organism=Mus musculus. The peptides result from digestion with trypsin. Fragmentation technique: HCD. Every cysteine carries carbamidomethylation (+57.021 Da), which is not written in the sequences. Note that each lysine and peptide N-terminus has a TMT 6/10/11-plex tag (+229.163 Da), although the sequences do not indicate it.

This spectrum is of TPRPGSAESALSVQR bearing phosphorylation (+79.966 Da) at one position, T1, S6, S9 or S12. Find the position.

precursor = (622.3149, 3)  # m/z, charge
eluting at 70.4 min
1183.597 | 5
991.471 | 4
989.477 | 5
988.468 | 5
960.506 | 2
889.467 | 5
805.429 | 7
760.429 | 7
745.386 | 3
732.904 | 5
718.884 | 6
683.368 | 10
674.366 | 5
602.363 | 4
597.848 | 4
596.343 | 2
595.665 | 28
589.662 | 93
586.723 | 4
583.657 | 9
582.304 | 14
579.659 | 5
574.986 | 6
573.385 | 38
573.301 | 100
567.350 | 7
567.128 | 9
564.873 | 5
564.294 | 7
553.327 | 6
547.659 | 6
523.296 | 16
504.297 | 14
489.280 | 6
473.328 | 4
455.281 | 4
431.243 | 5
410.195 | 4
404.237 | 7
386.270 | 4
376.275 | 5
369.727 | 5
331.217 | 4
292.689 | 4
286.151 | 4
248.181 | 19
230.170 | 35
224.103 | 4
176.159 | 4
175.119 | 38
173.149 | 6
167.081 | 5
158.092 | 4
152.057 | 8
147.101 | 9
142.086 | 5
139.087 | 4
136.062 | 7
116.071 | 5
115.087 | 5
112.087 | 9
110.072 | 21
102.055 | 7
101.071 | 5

The modification is on S6: TPRPGS(ph)AESALSVQR. The modification must be on S6, not on S9, to fit y(7) at 760.429, y(8) at 889.467 and y(9) at 960.506. With the modification on S6 there is a fit to b(3)^2 at 292.689, b(1) at 331.217 and b(5)^2 at 369.727; with it on T1 there is not. y(4) at 489.280, y(7) at 760.429 and y(8) at 889.467: consistent with S6, not with S12.

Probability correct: 0.90
Identified fragments: 175.12 (y(1)); 489.28 (y(4)); 602.36 (y(5)); 760.43 (y(7)); 889.47 (y(8)); 960.51 (y(9)); 331.22 (b(1)); 292.69 (b(3)^2); 369.73 (b(5)^2); 158.09 (y(1)-17); 286.15 (y(2)-17); 1183.60 (y(12)-98); 718.88 (y(14)-98^2); 567.35 (b(3)-17); 404.24 (b(6)-98^2); 683.37 (b(12)-98^2); 732.90 (b(13)-98^2); 589.66 (parent-98^3); 101.07 (imm Q); 102.06 (imm E); 112.09 (imm R-17); 230.17 (tag ion)